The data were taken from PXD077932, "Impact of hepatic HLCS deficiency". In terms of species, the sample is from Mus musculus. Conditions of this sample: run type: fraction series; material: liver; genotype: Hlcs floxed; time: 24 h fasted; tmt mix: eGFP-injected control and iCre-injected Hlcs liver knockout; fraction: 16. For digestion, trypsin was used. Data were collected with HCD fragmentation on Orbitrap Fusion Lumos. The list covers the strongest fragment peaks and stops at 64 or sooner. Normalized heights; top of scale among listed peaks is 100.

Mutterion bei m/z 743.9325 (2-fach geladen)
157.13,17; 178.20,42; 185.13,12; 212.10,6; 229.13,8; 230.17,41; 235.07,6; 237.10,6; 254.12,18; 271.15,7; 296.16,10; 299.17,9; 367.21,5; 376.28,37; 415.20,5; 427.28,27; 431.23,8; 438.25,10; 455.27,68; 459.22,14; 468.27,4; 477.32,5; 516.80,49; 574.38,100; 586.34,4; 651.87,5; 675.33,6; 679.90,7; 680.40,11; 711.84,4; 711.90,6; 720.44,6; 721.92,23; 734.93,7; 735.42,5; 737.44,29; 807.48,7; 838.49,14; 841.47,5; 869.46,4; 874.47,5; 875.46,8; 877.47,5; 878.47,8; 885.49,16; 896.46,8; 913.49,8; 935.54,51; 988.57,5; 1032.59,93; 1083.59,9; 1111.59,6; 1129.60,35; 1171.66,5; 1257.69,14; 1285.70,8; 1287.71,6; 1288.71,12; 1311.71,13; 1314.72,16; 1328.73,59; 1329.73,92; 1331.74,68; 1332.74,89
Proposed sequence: ALNRPPTYPTK[TMT6plex], probability 0.99
Modified residues: a TMT 6/10/11-plex tag on K11 | Theoretical neutral mass: 1485.8507 Da | Precursor error: -0.1 ppm | Intensity explained: 52% | Backbone bonds with an ion: 9 of 10 | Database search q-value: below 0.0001 | Observed mass: 1485.850 Da | Order not shown by the fragments: A1-L2
Ions assigned:
157.13: a2
185.13: b2
230.17: tag ion
271.15: NR internal
296.16: PPT internal
299.17: b3
376.28: y1
427.28: a4
438.25: b4-NH3
455.27: b4
459.22: PPTY internal
468.27: y6 2+
477.32: y2
516.80: y7 2+
574.38: y3
586.34: y8-NH3 2+
651.87: y9 2+
734.93: prec-H2O 2+
735.42: prec-NH3 2+
737.44: y4
838.49: y5
885.49: a8
896.46: b8-NH3
913.49: b8
935.54: y6
1032.59: y7
1083.59: a10
1111.59: b10
1171.66: y8-NH3
1285.70: y9-NH3